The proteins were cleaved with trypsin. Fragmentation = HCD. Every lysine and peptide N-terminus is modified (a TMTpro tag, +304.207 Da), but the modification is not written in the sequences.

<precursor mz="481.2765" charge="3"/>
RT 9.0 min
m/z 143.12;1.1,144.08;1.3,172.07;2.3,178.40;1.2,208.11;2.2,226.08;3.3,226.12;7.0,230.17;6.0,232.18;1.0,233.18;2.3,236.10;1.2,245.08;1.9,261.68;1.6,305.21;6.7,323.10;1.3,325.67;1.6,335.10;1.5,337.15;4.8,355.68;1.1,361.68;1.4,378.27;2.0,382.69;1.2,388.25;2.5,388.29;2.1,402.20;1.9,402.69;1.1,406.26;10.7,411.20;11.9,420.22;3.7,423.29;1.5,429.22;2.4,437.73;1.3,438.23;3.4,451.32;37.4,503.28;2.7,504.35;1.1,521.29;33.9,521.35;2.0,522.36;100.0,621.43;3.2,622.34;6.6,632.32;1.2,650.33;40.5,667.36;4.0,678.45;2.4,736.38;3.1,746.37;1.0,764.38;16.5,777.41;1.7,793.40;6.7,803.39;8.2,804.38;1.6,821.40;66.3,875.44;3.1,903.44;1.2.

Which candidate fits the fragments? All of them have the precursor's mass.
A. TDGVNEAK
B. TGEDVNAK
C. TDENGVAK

C, peptide TDENGVAK.

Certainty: 0.99
Peak labels:
  451.32 y1
  522.36 y2
  261.68 y2++
  621.43 y3
  678.45 y4
  406.26 b1
  521.29 b2
  650.33 b3
  764.38 b4
  821.40 b5
  504.35 y2-H2O
  503.28 b2-H2O
  632.32 b3-H2O
  746.37 b4-H2O
  803.39 b5-H2O
  804.38 b5-NH3
  903.44 b6-NH3
  378.27 a1
  622.34 a3
  736.38 a4
  793.40 a5
  144.08 NG-CO internal
  172.07 NG internal
  245.08 DE internal
  305.21 cleaved tag